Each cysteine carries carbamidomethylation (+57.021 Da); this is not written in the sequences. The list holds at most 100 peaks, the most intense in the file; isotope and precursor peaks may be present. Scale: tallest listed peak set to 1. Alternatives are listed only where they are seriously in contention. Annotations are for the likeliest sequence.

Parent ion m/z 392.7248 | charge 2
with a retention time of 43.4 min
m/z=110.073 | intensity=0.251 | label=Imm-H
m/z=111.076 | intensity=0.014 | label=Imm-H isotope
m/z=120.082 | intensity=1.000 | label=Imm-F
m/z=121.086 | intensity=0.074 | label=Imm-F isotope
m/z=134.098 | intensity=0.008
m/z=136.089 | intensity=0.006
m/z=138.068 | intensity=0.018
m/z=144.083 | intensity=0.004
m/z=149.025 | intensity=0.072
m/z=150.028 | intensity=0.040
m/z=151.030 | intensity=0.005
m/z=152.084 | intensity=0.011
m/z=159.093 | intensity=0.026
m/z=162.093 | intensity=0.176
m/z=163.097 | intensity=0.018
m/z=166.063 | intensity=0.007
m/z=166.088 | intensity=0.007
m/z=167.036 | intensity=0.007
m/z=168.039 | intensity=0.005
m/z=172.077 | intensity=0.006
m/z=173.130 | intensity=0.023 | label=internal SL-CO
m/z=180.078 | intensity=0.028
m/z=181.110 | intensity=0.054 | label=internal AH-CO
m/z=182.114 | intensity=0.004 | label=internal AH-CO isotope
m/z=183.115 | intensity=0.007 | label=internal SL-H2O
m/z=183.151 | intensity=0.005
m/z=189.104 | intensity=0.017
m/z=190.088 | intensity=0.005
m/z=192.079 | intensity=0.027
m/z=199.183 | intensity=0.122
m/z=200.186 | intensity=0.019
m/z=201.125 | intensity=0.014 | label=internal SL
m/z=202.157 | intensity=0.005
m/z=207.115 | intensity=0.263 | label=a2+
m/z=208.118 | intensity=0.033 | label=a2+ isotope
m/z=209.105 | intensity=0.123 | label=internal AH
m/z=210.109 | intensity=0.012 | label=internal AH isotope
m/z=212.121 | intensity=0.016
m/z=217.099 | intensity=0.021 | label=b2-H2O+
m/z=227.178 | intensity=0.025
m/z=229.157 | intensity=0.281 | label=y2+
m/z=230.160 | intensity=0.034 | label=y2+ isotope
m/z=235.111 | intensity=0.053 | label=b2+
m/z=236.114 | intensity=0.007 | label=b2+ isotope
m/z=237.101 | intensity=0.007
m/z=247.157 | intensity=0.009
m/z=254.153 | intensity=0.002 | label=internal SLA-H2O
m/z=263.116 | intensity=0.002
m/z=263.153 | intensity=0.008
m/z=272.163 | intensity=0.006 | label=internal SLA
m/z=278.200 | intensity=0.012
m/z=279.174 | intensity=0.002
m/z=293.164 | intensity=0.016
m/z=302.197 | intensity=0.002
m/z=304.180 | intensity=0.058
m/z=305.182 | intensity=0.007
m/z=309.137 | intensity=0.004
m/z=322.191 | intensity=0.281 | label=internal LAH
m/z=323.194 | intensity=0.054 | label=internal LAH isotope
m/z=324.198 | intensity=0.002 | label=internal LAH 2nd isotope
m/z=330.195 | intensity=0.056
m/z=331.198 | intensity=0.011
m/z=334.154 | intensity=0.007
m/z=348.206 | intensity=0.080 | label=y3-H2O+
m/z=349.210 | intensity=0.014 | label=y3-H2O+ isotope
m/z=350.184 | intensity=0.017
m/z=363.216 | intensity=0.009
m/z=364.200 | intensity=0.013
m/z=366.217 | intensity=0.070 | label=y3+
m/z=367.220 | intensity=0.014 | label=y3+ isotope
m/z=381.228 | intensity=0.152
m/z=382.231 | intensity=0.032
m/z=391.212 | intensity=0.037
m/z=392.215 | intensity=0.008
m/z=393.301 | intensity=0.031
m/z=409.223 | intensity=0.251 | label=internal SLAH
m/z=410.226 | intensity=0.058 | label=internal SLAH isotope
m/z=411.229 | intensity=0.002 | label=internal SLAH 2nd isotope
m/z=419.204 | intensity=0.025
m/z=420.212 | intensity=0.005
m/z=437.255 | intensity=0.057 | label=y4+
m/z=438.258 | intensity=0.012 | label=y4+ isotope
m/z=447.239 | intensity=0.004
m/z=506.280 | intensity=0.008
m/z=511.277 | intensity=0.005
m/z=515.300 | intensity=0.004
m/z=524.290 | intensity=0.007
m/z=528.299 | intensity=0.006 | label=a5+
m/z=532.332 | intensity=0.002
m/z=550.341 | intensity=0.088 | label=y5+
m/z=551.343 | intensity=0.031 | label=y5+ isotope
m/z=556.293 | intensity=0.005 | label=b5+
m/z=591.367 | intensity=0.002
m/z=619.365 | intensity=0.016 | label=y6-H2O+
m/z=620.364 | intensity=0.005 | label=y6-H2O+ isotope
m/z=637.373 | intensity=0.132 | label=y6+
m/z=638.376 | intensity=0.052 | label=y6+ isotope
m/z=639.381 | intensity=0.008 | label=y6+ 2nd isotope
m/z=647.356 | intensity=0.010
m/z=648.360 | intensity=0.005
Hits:
1. FSLAHPL - very strong
Modified residues: none
Chemical formula: C38H57N9O9
Precursor mass error: +9.1 ppm
Backbone bonds with an ion: 5 of 6

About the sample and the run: organism=Homo sapiens. Fragmentation type: HCD.